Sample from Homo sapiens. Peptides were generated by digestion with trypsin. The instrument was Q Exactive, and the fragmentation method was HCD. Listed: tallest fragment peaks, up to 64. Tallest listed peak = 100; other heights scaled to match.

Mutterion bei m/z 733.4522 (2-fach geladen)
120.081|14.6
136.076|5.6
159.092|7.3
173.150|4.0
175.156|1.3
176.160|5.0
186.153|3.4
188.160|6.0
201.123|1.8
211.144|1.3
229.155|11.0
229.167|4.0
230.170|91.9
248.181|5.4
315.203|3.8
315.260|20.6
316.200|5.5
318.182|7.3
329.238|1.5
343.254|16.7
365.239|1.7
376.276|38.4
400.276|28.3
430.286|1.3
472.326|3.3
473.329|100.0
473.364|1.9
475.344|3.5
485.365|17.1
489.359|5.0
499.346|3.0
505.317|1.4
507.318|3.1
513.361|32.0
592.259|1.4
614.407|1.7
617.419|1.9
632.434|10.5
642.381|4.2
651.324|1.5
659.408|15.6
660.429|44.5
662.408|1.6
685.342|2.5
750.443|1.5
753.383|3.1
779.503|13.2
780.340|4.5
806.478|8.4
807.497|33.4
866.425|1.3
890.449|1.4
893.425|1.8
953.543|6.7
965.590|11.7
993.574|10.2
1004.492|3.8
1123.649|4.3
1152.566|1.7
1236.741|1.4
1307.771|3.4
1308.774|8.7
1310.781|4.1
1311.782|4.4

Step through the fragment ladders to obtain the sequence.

Converting the precursor at m/z 733.4522 (2+) to neutral mass gives 1464.890 Da.

y ions, from the C-terminus, starting at water plus a proton (19.018):
y1 376.276: +357.258 = K(+229.16)
y2 473.329: +97.053 = P
y3 659.408: +186.079 = W
y4 806.478: +147.070 = F
y5 953.543: +147.065 = F
y7 1123.649: +170.106 = a gap (could be A + V, or G + L/I, in either order)
Remaining mass between the last y ion and MH+: 342.25 = L/I with the terminal +229.16

Start at 1.007 (a proton) and follow the b series from the N-terminus:
b1 343.254: +342.247 = L/I with the terminal +229.16
b2 400.276: +57.022 = G
b3 513.361: +113.085 = L/I
b4 660.429: +147.068 = F
b5 807.497: +147.068 = F
b6 993.574: +186.077 = W
Beyond the last b ion, up to the whole peptide (MH+, less water): 454.31 = a gap (could be K(+229.16) + P, in either order)

Record: peptide (tmt)-IGLFFWPK(tmt), matched; mass 1464.890 Da, calculated. The ladders do not distinguish L from I.

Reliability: 99%
Fragment ions: 473.33 [y2], 230.17 [whole tag], 660.43 [b4], 376.28 [y1], 807.50 [b5], 513.36 [b3], 400.28 [b2], 315.26 [a1], 485.37 [a3], 343.25 [b1], 659.41 [y3], 120.08 [immonium F], 779.50 [a5], 632.43 [a4], 993.57 [b6], 806.48 [y4], 159.09 [immonium W], 318.18 [internal GLF], 953.54 [y5], 1123.65 [y7], 642.38 [y3-17]